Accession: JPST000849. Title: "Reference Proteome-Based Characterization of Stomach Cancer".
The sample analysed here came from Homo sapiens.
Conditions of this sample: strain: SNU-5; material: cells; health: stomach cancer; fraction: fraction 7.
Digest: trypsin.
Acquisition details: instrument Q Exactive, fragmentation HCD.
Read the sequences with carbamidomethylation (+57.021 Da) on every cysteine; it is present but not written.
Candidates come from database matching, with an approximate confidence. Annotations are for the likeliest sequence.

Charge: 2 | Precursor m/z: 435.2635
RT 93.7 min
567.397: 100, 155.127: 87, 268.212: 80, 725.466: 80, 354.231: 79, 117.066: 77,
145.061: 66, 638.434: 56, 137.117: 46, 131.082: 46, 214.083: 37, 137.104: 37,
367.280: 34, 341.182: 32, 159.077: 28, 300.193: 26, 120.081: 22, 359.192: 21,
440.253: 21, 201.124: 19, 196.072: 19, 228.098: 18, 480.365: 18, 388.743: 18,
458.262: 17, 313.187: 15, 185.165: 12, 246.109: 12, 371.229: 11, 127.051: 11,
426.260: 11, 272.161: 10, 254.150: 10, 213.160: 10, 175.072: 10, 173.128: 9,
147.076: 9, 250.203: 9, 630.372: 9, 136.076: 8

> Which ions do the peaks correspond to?
* 117.066 = a2
* 127.051 = b2-H2O
* 131.082 = int. SA-CO
* 137.117 = y1-H2O
* 145.061 = b2
* 147.076 = int. SS-CO
* 155.127 = y1
* 159.077 = int. SA
* 173.128 = int. SL-CO
* 175.072 = int. SS
* 185.165 = int. LV-CO
* 201.124 = int. SL
* 213.160 = int. LV
* 214.083 = b3-H2O
* 228.098 = int. SSA-H2O
* 246.109 = int. SSA
* 250.203 = y2-H2O
* 254.150 = int. ASL-H2O
* 268.212 = y2
* 272.161 = int. ASL
* 300.193 = int. SLV
* 354.231 = y7-H2O²⁺
* 359.192 = int. SASL
* 367.280 = y3
* 371.229 = int. ASLV
* 426.260 = parent-H2O²⁺
* 480.365 = y4
* 567.397 = y5
* 638.434 = y6
* 725.466 = y7

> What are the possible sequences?
GSSASLVLK(+8)
Confidence: very high
Lower-ranked matches: -

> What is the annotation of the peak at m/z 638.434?
You are looking at y6 at m/z 638.434, which corresponds to the last 6 residues (ASLVLK), charge 1+.

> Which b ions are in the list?
b2.